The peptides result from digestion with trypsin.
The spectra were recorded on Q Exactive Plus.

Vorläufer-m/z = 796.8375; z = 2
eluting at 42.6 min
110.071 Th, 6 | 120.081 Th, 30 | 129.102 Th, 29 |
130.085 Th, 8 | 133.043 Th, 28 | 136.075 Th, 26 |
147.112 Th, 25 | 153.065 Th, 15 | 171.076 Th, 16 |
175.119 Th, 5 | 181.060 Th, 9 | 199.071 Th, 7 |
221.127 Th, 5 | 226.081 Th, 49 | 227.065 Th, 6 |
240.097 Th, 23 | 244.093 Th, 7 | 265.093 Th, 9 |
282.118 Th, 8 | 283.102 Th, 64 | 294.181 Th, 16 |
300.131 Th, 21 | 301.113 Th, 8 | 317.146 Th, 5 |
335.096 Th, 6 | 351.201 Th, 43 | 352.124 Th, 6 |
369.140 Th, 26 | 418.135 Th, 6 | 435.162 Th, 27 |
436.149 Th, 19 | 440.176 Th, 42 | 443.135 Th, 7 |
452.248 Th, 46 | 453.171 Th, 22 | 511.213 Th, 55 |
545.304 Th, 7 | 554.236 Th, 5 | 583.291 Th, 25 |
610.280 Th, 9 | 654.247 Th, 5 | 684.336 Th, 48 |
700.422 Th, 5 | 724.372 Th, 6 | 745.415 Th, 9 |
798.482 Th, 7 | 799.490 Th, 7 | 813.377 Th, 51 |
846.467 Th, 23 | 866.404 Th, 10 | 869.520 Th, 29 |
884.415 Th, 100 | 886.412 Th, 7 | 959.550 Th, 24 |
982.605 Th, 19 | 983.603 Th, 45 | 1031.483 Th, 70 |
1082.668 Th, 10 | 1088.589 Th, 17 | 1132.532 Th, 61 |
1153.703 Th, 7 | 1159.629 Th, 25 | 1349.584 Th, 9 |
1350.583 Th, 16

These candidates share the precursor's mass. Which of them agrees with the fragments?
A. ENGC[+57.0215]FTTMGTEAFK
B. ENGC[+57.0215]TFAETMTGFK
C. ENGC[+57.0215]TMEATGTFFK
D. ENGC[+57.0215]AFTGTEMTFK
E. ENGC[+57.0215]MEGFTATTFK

Answer: B, ENGC[+57.0215]TFAETMTGFK.

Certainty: high, 99%
Peak labels:
mz,ion
147.112,y1
294.181,y2
351.201,y3
452.248,y4
583.291,y5
684.336,y6
813.377,y7
884.415,y8
1031.483,y9
1132.532,y10
1349.584,y12
244.093,b2
301.113,b3
129.102,y1-H2O
130.085,y1-NH3
866.404,y8-H2O
226.081,b2-H2O
227.065,b2-NH3
283.102,b3-H2O
443.135,b4-H2O
120.081,imm. F
133.043,imm. C(cam)